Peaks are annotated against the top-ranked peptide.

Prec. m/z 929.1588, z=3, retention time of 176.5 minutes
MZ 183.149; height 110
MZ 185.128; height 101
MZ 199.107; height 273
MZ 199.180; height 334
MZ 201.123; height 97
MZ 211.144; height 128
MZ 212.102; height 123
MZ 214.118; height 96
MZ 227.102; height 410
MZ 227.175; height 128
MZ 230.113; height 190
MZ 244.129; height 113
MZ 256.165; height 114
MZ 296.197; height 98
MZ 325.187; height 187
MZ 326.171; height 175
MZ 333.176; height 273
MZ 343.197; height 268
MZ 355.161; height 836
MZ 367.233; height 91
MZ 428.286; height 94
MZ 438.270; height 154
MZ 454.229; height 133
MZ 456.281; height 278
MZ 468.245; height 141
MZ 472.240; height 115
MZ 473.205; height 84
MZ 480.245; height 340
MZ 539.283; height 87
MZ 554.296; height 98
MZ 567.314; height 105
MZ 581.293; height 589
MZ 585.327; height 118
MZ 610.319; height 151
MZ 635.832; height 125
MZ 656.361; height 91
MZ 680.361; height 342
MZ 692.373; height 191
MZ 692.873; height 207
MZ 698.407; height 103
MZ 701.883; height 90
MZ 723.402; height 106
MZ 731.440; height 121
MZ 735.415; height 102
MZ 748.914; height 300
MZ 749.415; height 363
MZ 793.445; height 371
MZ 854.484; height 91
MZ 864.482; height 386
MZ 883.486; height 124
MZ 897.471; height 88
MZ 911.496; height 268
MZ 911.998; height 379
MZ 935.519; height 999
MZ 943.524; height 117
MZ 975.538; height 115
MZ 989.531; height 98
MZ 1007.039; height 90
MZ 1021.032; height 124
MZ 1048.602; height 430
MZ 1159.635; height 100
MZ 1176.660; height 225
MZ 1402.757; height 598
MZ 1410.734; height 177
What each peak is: 185.128 (internal AL); 199.107 (internal TP); 199.180 (a2); 201.123 (internal IS); 212.102 (internal SAA-H2O); 214.118 (internal GGV); 227.102 (internal PE); 227.175 (b2); 230.113 (internal SAA); 256.165 (internal AAL); 296.197 (b3-H2O); 333.176 (y3); 343.197 (internal ISAA); 355.161 (internal PEQ); 367.233 (b4-H2O); 428.286 (a5); 438.270 (b5-H2O); 456.281 (b5); 468.245 (internal PEQI); 480.245 (y4); 539.283 (internal PEQIA); 581.293 (y5); 610.319 (internal PEQIAA); 680.361 (y6); 692.873 (y13-H2O++); 698.407 (b7); 701.883 (y13++); 793.445 (y7); 864.482 (y8); 883.486 (b10); 935.519 (y9); 1048.602 (y10); 1159.635 (y11-NH3); 1176.660 (y11); 1402.757 (y13)
Best match: LISAALEAGGVAGDGTPEQIAALVTFGEK, 0.98
Modified residues: none; Monoisotopic mass: 2784.4545 Da; Mass error: +0.0 ppm; Share of listed intensity explained: 68%; Bond coverage: 14 of 28; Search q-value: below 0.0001; Protein: Isoprenyl synthetase (CT0256, Q8KFR6); Location: 182-210; Order not fixed by the main ion series: S3-A5, L6-E7, A8-G10, V11-T16, P17-E18, G27-K29

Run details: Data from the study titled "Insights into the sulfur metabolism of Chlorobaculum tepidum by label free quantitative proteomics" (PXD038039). The analysed material came from Chlorobaculum tepidum TLS. Enzyme used for proteolysis: trypsin. Fragmentation | HCD.